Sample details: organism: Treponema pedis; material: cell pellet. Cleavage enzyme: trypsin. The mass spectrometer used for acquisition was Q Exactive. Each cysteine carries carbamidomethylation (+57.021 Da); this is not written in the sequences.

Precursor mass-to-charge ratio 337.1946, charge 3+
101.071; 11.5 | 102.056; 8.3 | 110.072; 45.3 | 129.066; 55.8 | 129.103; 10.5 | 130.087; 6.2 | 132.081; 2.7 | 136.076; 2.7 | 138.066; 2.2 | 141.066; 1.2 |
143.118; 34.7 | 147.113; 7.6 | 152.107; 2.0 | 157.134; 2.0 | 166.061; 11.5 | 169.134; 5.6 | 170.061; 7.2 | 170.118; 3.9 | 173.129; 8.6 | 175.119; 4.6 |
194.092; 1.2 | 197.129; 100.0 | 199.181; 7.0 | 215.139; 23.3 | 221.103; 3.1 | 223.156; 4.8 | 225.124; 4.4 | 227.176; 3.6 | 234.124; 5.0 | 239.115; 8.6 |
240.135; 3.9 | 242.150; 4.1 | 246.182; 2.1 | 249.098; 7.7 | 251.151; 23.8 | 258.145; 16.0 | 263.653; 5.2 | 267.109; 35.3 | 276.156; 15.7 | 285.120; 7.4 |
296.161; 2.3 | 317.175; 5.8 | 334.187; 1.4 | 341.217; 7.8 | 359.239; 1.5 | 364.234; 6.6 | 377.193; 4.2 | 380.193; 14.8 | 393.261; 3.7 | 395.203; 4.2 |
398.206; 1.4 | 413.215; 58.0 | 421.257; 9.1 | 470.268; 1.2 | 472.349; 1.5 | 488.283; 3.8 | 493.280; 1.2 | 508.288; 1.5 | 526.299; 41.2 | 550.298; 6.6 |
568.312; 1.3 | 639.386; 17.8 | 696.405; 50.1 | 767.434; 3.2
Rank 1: EIAGLIHEK
Reliability: 99%
PTMs: none
Calculated mass: 1008.5604 Da
Error: +1.6 ppm
From protein: Small ribosomal subunit protein uS2 (rpsB, S5ZWA0)
Location: 133-141
Identified fragments: y3 = 413.215; AG internal = 129.066; y6 = 696.405; imm. H = 110.072; y4 = 526.299; HE internal = 267.109; IH internal = 251.151; a2 = 215.139; y5 = 639.386; y2-H2O = 258.145; y2 = 276.156; IHE internal = 380.193; AG-CO internal = 101.071; y1-H2O = 129.103; GLIH internal = 421.257; HE-CO internal = 239.115; a1 = 102.056; HE-H2O internal = 249.098; y1 = 147.113; LI-CO internal = 199.181; LIH internal = 364.234; y1-NH3 = 130.087; y4++ = 263.653; IH-CO internal = 223.156; b2-H2O = 225.124; y3-H2O = 395.203; IAG internal = 242.150; LI internal = 227.176; b3-H2O = 296.161; y4-H2O = 508.288; LIHE internal = 493.280